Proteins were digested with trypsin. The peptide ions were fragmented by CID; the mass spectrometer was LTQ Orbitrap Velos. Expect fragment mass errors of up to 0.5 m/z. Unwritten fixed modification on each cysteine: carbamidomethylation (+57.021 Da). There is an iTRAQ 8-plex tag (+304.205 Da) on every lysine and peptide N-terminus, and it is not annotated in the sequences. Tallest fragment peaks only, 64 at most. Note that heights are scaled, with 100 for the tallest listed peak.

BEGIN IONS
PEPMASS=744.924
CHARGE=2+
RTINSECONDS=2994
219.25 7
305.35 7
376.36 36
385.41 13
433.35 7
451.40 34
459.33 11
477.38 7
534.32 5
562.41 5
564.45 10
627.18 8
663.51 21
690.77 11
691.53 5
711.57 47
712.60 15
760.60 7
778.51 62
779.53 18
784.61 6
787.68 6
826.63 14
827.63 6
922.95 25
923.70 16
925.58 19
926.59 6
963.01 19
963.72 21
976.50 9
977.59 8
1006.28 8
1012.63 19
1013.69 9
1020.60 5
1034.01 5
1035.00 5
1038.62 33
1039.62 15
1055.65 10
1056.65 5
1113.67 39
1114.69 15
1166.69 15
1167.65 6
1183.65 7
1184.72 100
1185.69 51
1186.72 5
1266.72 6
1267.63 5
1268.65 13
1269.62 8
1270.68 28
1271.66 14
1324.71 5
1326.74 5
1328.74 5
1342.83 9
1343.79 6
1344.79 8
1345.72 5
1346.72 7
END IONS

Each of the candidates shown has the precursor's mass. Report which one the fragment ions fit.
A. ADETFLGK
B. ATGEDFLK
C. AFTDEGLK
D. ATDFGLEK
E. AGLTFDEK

Result: B, ATGEDFLK. b and y ions matched to peaks: 4 for A, 13 for B, 7 for C, 6 for D and 6 for E.

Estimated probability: 90%
Fragment ions:
376.36,b1
433.35,y1-H2O
451.40,y1
459.33,b2-H2O
477.38,b2
534.32,b3
564.45,y2
663.51,b4
711.57,y3
712.60,y3+i
760.60,b5-H2O
778.51,b5
779.53,b5+i
826.63,y4
827.63,y4+i
925.58,b6
926.59,b6+i
1012.63,y6
1013.69,y6+i
1020.60,b7-H2O
1038.62,b7
1039.62,b7+i
1113.67,y7
1114.69,y7+i